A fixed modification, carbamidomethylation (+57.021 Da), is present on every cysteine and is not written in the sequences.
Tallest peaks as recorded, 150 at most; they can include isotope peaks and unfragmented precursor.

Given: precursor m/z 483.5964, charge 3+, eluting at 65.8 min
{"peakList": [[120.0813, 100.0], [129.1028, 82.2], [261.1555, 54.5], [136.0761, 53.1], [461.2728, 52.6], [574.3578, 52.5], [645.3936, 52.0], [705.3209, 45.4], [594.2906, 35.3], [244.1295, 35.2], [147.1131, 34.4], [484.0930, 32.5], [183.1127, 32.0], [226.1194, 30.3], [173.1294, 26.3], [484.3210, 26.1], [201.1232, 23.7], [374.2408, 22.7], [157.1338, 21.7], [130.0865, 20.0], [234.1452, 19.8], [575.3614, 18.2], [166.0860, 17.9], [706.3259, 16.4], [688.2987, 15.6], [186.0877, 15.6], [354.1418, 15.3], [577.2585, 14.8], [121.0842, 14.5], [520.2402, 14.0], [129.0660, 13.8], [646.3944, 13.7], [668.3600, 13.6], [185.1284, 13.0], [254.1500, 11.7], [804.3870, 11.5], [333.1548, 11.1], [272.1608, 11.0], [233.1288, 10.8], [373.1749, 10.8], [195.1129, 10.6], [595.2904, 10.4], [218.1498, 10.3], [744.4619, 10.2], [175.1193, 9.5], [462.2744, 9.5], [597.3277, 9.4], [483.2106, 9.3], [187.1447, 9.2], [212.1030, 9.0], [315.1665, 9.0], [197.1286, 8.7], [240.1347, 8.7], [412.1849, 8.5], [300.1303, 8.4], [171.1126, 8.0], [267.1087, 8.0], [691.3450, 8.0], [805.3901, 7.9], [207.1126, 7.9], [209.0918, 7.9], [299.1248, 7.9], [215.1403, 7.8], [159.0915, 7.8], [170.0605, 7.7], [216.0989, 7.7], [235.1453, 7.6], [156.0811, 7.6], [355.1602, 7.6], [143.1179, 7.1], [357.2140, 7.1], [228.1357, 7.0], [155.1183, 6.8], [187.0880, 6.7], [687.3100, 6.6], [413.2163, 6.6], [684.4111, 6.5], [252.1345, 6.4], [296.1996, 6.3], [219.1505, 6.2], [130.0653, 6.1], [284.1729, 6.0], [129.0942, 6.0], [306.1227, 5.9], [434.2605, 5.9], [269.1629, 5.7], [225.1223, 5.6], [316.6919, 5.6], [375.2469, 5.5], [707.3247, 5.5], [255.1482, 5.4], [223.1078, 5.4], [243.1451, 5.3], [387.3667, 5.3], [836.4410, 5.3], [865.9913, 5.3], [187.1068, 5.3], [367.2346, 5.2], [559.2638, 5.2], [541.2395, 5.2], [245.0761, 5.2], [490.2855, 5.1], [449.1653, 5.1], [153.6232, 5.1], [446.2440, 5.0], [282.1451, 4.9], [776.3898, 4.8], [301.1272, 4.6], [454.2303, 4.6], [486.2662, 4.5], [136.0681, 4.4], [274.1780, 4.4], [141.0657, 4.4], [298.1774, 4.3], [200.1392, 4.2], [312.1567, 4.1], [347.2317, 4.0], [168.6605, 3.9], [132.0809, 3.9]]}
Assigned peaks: 120.0813 imm F; 121.0842 imm F M+1; 129.1028 y1-H2O; 130.0865 y1-NH3; 143.1179 internal VA-CO; 147.1131 y1; 157.1338 internal AL-CO; 171.1126 internal VA; 173.1294 internal LS-CO; 183.1127 internal LS-H2O; 185.1284 internal AL; 186.0877 internal GQ; 187.0880 b3²⁺; 200.1392 internal QV-CO; 201.1232 internal LS; 226.1194 b2-H2O; 228.1357 internal QV; 243.1451 y2-H2O; 244.1295 b2; 245.0761 internal DE; 254.1500 internal ALS-H2O; 261.1555 y2; 272.1608 internal ALS; 315.1665 internal SLN; 333.1548 internal FGQ; 355.1602 b3-H2O; 357.2140 y3-NH3; 373.1749 b3; 374.2408 y3; 375.2469 y3 M+1; 449.1653 internal DEFG; 461.2728 y4; 462.2744 y4 M+1; 520.2402 b4; 574.3578 y5; 575.3614 y5 M+1; 577.2585 b5; 645.3936 y6; 646.3944 y6 M+1; 687.3100 b6-H2O; 688.2987 b6-NH3; 705.3209 b6; 706.3259 b6 M+1; 707.3247 b6 M+2; 744.4619 y7; 776.3898 a7; 804.3870 b7; 805.3901 b7 M+1
Call: KDEFGQVALSLNK (prob. 0.99)
Calculated mass: 1447.7671 Da; Precursor mass error: +0.2 ppm; Intensity explained: 61%; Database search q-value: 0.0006; Observed mass: 1447.767 Da; Residues the ladder does not order: K1-D2

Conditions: The sample: organism: Clostridium kluyveri-dominated enrichment culture; material: cell pellet; medium: mineral medium. Proteins were cut into peptides with trypsin. Setup: Q Exactive, HCD.